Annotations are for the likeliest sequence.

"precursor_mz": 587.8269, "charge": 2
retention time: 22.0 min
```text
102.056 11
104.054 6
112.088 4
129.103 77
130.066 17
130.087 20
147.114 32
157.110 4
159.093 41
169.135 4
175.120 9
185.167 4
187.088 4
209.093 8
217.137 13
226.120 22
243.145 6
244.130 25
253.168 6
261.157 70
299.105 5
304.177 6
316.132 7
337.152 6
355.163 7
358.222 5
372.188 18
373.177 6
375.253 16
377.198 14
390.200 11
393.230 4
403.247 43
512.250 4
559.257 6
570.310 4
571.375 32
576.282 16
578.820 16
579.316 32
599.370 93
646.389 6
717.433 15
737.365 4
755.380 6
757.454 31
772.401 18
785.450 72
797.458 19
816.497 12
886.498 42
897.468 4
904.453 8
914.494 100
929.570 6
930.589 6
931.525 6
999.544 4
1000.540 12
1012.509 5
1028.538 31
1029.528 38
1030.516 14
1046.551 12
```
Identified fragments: immonium E = 102.056; immonium R-NH3 = 112.088; y1-H2O = 129.103; y1-NH3 = 130.087; y1 = 147.114; immonium W = 159.093; y2-H2O = 243.145; y2-NH3 = 244.130; y2 = 261.157; b2 = 304.177; int(WE) = 316.132; y3-H2O = 372.188; y3-NH3 = 373.177; a3 = 375.253; y3 = 390.200; b6^2 = 393.230; b3 = 403.247; int(PVWE) = 512.250; y4-NH3 = 559.257; a5 = 571.375; y4 = 576.282; parent-H2O^2 = 578.820; parent-NH3^2 = 579.316; b5 = 599.370; y6-NH3 = 755.380; a6 = 757.454; y6 = 772.401; b6 = 785.450; a7 = 886.498; b7-NH3 = 897.468; b7 = 914.494; y8-H2O = 1000.540; b8 = 1028.538
Proposed sequence: RFVPVWENK
Confidence in the match: 99%
Modifications: none; Formula: C56H83N15O13; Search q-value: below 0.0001; Protein match: Pyridine nucleotide-disulfide oxidoreductase (C3Y92_19830, A0A4P6HQF6); Residues: 301-309; Measured neutral mass: 1173.639 Da

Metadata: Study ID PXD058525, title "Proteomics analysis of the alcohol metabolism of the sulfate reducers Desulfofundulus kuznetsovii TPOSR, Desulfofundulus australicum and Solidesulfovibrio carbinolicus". The sample: material: cells; genotype: wild type; treatment: electron donor: ethanol; dose: 20 mM; medium: sulfate basal medium with cobalt and vitamin B12; time: mid-exponential phase. Proteins were proteolysed with trypsin. The instrument was Orbitrap Exploris 480, and the fragmentation method was HCD.